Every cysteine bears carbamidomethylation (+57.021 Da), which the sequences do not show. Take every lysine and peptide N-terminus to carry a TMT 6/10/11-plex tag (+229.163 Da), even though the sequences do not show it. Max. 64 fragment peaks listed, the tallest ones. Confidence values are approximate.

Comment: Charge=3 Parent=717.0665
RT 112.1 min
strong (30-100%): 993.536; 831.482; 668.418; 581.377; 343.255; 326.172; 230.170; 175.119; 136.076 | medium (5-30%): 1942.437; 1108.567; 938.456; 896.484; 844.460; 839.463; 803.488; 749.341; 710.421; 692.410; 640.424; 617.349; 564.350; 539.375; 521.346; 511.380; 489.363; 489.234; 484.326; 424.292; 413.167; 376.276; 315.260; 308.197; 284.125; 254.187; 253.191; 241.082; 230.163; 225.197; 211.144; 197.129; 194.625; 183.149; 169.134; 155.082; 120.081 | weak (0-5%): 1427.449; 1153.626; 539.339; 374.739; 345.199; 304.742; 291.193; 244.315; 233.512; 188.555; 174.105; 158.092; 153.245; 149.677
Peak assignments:
* 175.119 = y1 +R
* 484.326 = y4 +PIV
* 581.377 = y5 +P
* 291.193 = y5^2+
* 710.421 = y6 +E
* 839.463 = y7 +E
* 896.484 = y8 +G
* 993.536 = y9 +P
* 1108.567 = y10 +D
* 343.255 = b1 +L
* 539.375 = b3 +PV
* 668.418 = b4 +E
* 831.482 = b5 +Y
* 158.092 = y1-NH3
* 564.350 = y5-NH3
* 692.410 = y6-H2O
* 315.260 = a1
* 511.380 = a3
* 640.424 = a4
* 803.488 = a5
* 155.082 = int PG
* 169.134 = int PV-CO
* 183.149 = int PL-CO
* 197.129 = int PV
* 211.144 = int PL
* 284.125 = int PGE
* 308.197 = int PPI
* 326.172 = int PVE
* 413.167 = int PGEE
* 489.234 = int PVEY
* 136.076 = imm. Y
* 230.170 = intact tag
Leading candidate: LPVEYPLDPGEEPPIVR, very high
PTMs: only the fixed ones; Error: +5.0 ppm; Share of listed intensity explained: 82%; Source protein: FERM domain-containing protein 4A (Frmd4a, Q8BIE6); Organism: Mus musculus

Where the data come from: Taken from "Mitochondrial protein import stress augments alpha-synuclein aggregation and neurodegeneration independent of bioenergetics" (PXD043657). Sample species: Mus musculus. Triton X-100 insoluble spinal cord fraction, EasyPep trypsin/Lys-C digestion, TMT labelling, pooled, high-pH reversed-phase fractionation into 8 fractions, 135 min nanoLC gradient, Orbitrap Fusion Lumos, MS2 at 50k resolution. Sample conditions: material: spinal cord, Triton X-100 insoluble fraction; extract: 0.5% Triton X-100 insoluble fraction. Protease used: trypsin. Instrument for these spectra: Orbitrap Fusion Lumos.